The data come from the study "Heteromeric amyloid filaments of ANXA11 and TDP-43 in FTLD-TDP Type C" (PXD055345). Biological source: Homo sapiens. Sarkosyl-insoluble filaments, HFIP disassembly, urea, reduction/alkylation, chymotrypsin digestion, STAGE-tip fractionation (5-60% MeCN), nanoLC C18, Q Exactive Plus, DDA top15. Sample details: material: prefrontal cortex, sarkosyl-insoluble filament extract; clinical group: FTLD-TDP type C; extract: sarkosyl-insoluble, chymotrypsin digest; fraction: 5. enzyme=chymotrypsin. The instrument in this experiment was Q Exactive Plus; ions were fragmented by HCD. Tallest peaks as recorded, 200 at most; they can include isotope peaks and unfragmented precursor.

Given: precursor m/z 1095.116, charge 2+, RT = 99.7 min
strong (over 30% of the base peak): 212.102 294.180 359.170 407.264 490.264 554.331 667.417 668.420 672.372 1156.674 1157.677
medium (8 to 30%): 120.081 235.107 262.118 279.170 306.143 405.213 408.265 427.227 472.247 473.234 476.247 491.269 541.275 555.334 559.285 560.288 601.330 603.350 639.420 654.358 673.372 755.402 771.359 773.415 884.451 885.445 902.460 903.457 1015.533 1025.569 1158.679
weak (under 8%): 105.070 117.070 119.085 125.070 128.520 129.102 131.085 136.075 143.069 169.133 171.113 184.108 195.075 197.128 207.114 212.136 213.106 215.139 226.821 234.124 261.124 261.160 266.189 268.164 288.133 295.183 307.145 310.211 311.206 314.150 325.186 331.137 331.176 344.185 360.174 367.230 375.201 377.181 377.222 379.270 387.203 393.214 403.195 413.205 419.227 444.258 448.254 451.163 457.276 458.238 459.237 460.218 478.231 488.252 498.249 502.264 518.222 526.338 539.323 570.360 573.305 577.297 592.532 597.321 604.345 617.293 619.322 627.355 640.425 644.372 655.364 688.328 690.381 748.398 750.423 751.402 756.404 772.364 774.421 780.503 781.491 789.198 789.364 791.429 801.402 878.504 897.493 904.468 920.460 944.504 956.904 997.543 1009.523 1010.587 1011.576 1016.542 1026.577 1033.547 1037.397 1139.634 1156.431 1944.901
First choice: SFAVATITEIPPVIFLPNFL
Match confidence: confident, 99%
Close rivals: none in contention
Calculated monoisotopic mass: 2188.2184 Da | Bond coverage: 14 of 19 | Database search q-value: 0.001 | Protein: Histone deacetylase 11 (HDAC11, Q96DB2)
Identified fragments: 667.42 = int. PPVIFL | 490.26 = y4 | 1156.67 = y10 | 1157.68 = y10 iso1 | 554.33 = int. PPVIF | 359.17 = int. PNF | 407.26 = int. IPPV | 668.42 = int. PPVIFL iso1 | 672.37 = b7-18 | 294.18 = int. PPV | 491.27 = y4 iso1 | 306.14 = b3 | 559.29 = b6-18 | 902.46 = b9-18 | 120.08 = imm F | 603.35 = y5 | 473.23 = y4-17 | 408.27 = int. IPPV iso1 | 1158.68 = y10 iso2 | 405.21 = b4 | 773.42 = b8-18 | 673.37 = b7-18 iso1 | 235.11 = b2 | 476.25 = b5 | 555.33 = int. PPVIF iso1 | 560.29 = b6-18 iso1 | 1015.53 = b10-18 | 279.17 = y2 | 903.46 = b9-18 iso1 | 577.30 = b6 | 387.20 = b4-18 | 457.28 = int. PVIF | 458.24 = b5-18 | 1033.55 = b10 | 325.19 = int. LPN | 393.21 = y3 | 920.46 = b9 | 207.11 = a2 | 774.42 = b8-18 iso1 | 1139.63 = y10-17 | 690.38 = b7 | 310.21 = int. PVI | 570.36 = int. PVIFL | 1016.54 = b10-18 iso1 | 904.47 = b9-18 iso2 | 375.20 = y3-18 | 791.43 = b8 | 360.17 = int. PNF iso1 | 307.15 = b3 iso1 | 288.13 = b3-18 | 750.42 = y6 | 261.16 = y2-18 | 448.25 = a5 | 459.24 = b5-18 iso1 | 295.18 = int. PPV iso1